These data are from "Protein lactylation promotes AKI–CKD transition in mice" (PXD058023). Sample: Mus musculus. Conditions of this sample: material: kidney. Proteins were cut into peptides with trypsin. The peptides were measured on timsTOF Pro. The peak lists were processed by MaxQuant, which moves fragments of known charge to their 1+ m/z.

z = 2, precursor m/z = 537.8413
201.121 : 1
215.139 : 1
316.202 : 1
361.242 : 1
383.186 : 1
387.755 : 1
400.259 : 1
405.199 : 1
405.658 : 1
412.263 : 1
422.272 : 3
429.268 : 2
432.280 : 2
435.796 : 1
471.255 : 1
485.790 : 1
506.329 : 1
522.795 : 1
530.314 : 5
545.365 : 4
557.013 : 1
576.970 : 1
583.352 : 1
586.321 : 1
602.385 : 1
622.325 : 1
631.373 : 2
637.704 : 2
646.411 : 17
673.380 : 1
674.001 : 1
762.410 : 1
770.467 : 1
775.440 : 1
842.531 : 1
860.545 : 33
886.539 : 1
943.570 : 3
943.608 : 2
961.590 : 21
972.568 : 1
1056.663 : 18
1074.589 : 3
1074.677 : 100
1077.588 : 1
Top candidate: LTK(+86.04)TLATIK (90%)
Mods: hydroxyisobutyrylation on K3 | Precursor error: -1.5 ppm | Intensity explained: 74% | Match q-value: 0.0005 | Protein's organism: Mus musculus | Measured neutral mass: 1073.668 Da | Residues whose order the peaks leave open: T7-K9
Fragment matches:
prec 1074.68
y7 860.55
y8 961.59
y6 646.41
b4 530.31
y5 545.37
b3 429.27
y4 432.28
b2 215.14
y7-18 842.53
y3 361.24